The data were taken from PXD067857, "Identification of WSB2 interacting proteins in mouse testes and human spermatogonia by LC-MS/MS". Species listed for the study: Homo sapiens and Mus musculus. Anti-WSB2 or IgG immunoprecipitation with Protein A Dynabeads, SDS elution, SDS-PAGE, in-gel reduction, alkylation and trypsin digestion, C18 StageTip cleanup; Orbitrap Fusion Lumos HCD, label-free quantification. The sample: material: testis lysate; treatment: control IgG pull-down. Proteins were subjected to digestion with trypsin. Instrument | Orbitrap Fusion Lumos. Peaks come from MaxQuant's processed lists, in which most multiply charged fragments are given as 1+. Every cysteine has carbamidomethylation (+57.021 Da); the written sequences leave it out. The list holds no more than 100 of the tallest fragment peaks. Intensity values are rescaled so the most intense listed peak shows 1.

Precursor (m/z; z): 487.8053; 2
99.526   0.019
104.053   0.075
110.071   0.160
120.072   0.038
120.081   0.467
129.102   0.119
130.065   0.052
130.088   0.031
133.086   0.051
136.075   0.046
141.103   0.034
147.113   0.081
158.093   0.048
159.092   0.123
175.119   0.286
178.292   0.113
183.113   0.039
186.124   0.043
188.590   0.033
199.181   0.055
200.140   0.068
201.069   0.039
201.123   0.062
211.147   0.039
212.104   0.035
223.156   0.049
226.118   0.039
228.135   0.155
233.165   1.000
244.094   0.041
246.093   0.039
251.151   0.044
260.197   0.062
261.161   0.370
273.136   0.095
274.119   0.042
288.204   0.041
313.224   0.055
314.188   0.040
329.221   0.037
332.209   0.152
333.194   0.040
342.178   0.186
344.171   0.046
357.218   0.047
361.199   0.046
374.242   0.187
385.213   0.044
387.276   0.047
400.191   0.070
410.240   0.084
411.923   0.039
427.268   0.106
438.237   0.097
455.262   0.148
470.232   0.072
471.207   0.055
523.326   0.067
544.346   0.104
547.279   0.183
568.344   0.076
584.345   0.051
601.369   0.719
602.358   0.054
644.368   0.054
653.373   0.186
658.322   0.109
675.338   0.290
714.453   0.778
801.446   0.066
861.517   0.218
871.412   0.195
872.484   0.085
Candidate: IFIGGLNIK
Estimated confidence: 99%
Formula: C47H79N11O11 | Precursor error: -0.0 ppm | Bonds covered: 7 of 8
Ions assigned: y(1) +K (147.113), y(2) +I (260.197), y(5) +GLN (544.346), y(7) +IG (714.453), y(8) +F (861.517), b(2) +IF (261.161), b(3) +I (374.242), b(6) +GGL (601.369), y(1)-H2O (129.102), y(1)-NH3 (130.088), y(3)-NH3 (357.218), y(6)-NH3 (584.345), a(2) (233.165), internal-LN-CO (200.140), internal-LN (228.135), internal-GGLN (342.178), immonium F (120.081)